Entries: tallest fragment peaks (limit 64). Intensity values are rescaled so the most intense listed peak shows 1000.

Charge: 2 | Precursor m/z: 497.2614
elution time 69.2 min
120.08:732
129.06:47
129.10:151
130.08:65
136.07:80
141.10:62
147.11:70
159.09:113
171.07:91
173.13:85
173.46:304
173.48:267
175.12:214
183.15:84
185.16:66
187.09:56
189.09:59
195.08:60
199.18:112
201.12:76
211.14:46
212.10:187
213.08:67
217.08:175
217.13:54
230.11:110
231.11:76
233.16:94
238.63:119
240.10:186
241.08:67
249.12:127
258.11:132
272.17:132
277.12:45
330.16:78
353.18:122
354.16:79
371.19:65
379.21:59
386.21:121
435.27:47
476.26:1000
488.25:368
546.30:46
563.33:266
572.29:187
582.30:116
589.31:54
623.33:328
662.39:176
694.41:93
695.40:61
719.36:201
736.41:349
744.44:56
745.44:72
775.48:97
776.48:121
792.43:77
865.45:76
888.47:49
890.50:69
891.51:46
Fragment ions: y(1) (175.12), y(3) (379.21), y(4) (476.26), y(4)++ (238.63), y(5) (623.33), y(6) (736.41), y(7) (865.45), b(2) (258.11), b(3) (371.19), b(2)-H2O (240.10), b(2)-NH3 (241.08), b(3)-H2O (353.18), b(3)-NH3 (354.16), a(2) (230.11), precursor-H2O++ (488.25), F immonium (120.08)
Best match: QELFPFGR
Certainty: very strong, 99%
Other possibilities: none
Molecular formula: C47H68N12O12
Calculated mass: 992.5080 Da
Error: +0.3 ppm
Matched intensity: 45%
Measured neutral mass: 992.508 Da
Residues whose order the peaks leave open: F6-G7

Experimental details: Material from Labeo rohita was analysed. Sample conditions: material: intestine tissue; treatment: vehicle (PBS injection); time: 48 hours post infection. The digest was prepared with trypsin. Fragmentation by HCD; spectra measured on Orbitrap Fusion.